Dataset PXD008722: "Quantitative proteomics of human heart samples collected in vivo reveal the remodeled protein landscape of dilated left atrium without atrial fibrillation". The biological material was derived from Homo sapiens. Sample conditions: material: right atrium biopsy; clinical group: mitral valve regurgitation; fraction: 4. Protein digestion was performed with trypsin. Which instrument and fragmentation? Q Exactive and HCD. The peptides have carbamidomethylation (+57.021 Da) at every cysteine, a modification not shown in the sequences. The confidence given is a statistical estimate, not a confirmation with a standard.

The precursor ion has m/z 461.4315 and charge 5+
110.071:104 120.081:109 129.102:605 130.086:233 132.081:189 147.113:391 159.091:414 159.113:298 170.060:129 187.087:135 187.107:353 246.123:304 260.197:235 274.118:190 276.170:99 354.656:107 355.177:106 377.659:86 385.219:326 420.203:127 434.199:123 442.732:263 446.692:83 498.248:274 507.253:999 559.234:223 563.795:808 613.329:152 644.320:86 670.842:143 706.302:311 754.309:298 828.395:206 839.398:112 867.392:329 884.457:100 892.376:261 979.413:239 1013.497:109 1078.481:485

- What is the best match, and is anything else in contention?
  VSWFKDEADVLEDDRTHIK - confident

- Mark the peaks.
  imm H 110.07 | imm F 120.08 | y1-H2O 129.10 | y1-NH3 130.09 | y1 147.11 | imm W 159.09 | a2 159.11 | b2 187.11 | internal SW-CO 246.12 | y2 260.20 | internal SW 274.12 | internal FK 276.17 | b3-H2O 355.18 | y6^2+ 385.22 | y7^2+ 442.73 | y8-H2O^2+ 498.25 | y8^2+ 507.25 | y9^2+ 563.80 | y10^2+ 613.33 | y16^3+ 644.32 | y11^2+ 670.84 | y14^2+ 828.40 | y7 884.46 | y8 1013.50 | b9 1078.48

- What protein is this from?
  Titin (TTN, Q8WZ42), residues 17777 to 17795.